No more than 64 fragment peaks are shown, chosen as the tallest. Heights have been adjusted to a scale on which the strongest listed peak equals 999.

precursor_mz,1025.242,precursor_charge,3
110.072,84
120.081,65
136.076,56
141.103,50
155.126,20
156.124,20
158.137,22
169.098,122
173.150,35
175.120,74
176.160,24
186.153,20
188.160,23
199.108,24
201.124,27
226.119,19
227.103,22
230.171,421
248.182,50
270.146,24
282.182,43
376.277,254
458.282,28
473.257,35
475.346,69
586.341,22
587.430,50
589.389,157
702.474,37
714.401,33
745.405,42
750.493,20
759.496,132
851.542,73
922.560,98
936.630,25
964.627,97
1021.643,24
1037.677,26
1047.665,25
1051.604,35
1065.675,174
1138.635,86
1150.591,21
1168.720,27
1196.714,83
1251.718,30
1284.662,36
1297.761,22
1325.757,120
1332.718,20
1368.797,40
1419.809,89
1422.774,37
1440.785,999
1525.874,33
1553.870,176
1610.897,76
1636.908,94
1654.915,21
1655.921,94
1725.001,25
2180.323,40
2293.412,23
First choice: (tmt)-K(tmt)YTLTMEDLTPALSEYGINVK(tmt) - 0.99
Mods: a TMT 6/10/11-plex tag on the N-terminus, a TMT 6/10/11-plex tag on K1 and a TMT 6/10/11-plex tag on K21
Backbone bonds with an ion: 19 of 20
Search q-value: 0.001
Neutral mass: 3072.704 Da
Peak labels: 136.076 = imm. Y, 141.103 = PA-CO internal, 169.098 = PA internal, 199.108 = TP internal, 201.124 = LS internal, 230.171 = intact tag, 270.146 = TPA internal, 282.182 = PAL internal, 376.277 = y1, 475.346 = y2, 587.430 = b1, 589.389 = y3, 702.474 = y4, 750.493 = b2, 759.496 = y5, 851.542 = b3, 922.560 = y6, 936.630 = a4, 964.627 = b4, 1037.677 = a5, 1047.665 = b5-H2O, 1051.604 = y7, 1065.675 = b5, 1138.635 = y8, 1168.720 = a6, 1196.714 = b6, 1251.718 = y9, 1297.761 = a7, 1325.757 = b7, 1419.809 = y11, 1422.774 = b8-H2O, 1440.785 = b8, 1525.874 = a9, 1553.870 = b9, 1636.908 = b10-H2O, 1654.915 = b10

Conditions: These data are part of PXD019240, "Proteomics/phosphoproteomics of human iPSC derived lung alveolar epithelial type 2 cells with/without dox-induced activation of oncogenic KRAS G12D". Sample organism: Homo sapiens. Conditions of this sample: strain: iPSC line with NKX2-1 GFP and SFTPC tdTomato reporters; material: iPSC-derived alveolar epithelial type 2 cells; genotype: doxycycline-inducible KRAS G12D in AAVS1; extract: whole proteome; tmt mix: doxycycline vs vehicle. Protein cleavage by trypsin. The instrument was Q Exactive HF-X. The software merged each recognised isotope cluster into one peak at charge 1.